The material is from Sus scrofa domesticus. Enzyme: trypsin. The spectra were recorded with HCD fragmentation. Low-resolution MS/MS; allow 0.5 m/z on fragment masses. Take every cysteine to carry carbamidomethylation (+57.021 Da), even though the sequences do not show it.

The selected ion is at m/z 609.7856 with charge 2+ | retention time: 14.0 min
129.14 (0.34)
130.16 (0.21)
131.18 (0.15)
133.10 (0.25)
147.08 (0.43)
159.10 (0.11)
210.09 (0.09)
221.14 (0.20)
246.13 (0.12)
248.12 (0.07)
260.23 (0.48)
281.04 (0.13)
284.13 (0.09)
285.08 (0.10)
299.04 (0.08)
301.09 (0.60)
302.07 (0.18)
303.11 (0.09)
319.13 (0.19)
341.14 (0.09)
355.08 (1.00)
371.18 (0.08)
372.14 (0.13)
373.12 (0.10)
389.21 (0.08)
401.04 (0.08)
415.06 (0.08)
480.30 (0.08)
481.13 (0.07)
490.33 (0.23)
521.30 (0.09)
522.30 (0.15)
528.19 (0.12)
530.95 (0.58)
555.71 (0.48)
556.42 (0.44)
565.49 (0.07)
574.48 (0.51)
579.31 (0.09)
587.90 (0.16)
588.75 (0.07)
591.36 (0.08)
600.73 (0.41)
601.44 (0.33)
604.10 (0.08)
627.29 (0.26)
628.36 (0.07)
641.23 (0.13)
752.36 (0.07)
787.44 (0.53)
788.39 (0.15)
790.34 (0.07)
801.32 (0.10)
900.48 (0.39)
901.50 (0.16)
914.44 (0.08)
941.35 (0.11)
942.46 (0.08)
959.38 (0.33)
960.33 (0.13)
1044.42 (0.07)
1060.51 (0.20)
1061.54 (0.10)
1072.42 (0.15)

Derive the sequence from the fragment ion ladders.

The uncharged mass of the precursor at m/z 609.7856 (2+) is 1217.557 Da.

The y ladder begins at 19.018 (water plus a proton) and is read from the C-terminus:
y1 147.08: +128.06 = K/Q
y2 260.23: +113.15 = L/I
y3 389.21: +128.98 = E
y4 490.33: +101.12 = T
y5 627.29: +136.96 = H
y6 787.44: +160.15 = C(+57.02)
y7 900.48: +113.04 = L/I
y8 1060.51: +160.03 = C(+57.02)
The last y ion falls 158.05 short of MH+, which corresponds to a gap, perhaps A + S, or G + T

b series | from N-terminus | start H+ (1.007):
b2 159.10: +158.09 = a gap, perhaps A + S, or G + T
b3 319.13: +160.03 = C(+57.02)
b 959.38: +640.25 = a stretch of undetermined residues
b 1072.42: +113.04 = L/I
Step from the last b ion to MH+ less water: 128.13 = K/Q

Putting the steps together: <gap 158.09>CLCHTEL(K/Q). This is not a full sequence. L = Leu or Ile.

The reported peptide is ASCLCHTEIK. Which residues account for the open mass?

The gap of 158.09 is AS, calculated 158.069.
Total: 1217.553 Da calculated, 1217.557 Da from the precursor.

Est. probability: 0.99
Fragment assignments: [(301.09, "b3-H2O"), (530.95, "y8^2"), (787.44, "y6"), (574.48, "y9^2"), (260.23, "y2"), (147.08, "y1"), (600.73, "parent-H2O^2"), (900.48, "y7"), (129.14, "y1-H2O"), (959.38, "b8"), (627.29, "y5"), (490.33, "y4"), (1060.51, "y8"), (319.13, "b3"), (901.50, "y7+i"), (788.39, "y6+i"), (1072.42, "b9"), (372.14, "y3-NH3"), (960.33, "b8+i"), (941.35, "b8-H2O"), (159.10, "b2"), (1061.54, "y8+i"), (371.18, "y3-H2O"), (480.30, "b8^2"), (389.21, "y3"), (942.46, "b8-H2O+i"), (565.49, "y9-H2O^2"), (628.36, "y5+i"), (1044.42, "a9")]